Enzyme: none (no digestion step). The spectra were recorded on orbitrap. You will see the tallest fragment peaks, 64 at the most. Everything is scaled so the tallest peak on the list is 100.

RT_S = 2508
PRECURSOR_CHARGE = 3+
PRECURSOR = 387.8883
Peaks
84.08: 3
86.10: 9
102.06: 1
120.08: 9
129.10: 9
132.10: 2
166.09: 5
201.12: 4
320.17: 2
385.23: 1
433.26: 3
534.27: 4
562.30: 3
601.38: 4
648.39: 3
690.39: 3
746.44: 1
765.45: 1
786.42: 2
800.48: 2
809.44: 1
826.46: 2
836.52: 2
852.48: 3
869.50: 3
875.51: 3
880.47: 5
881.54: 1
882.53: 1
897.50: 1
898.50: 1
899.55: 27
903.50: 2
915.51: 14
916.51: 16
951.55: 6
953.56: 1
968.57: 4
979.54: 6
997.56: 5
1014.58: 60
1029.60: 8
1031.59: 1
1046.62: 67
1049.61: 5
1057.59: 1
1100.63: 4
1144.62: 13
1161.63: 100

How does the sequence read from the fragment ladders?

A neutral mass of 1160.643 Da follows from the precursor at m/z 387.8883 with charge 3+.

The y ladder begins at 19.018 (water plus a proton) and is read from the C-terminus:
y1 166.09: +147.07 = F
y? 648.39: +482.30 = residues not identified by this step
y? 1046.62: +398.23 = residues not identified by this step
Delta (MH+ - last y): 115.03 = D

The b ladder begins at 1.007 (a proton) and is read from the N-terminus:
b? 826.46: +825.45 = residues not identified by this step
b? 897.50: +71.04 = A
Step from the final b ion to the whole peptide (MH+ - H2O): 246.14 = a gap that could be F + V

Between the cleavages of b 826.46 and y 648.39, by the precursor mass: 312.19 = a gap consistent with R + R
Between the cleavages of b 897.50 and y 166.09, by the precursor mass: 99.07 = V

From these steps alone: D<gap 398.23><gap 312.19>AVF.

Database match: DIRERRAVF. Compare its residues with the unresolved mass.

IRE accounts for the 398.23 gap (calc. 398.228).
RR accounts for the 312.19 gap (calc. 312.202).
Peptide mass: 1160.641 Da (calculated).

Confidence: 99%
Ions assigned: 86.10 (imm. L/I), 102.06 (imm. E), 120.08 (imm. F), 166.09 (y1+), 201.12 (a2+), 648.39 (y5+), 809.44 (b6-NH3+), 826.46 (b6+), 869.50 (a7+), 880.47 (b7-NH3+), 897.50 (b7+), 898.50 (b7+ isotope), 916.51 (y7-NH3+), 979.54 (b8-NH3+), 1029.60 (y8-NH3+), 1046.62 (y8+)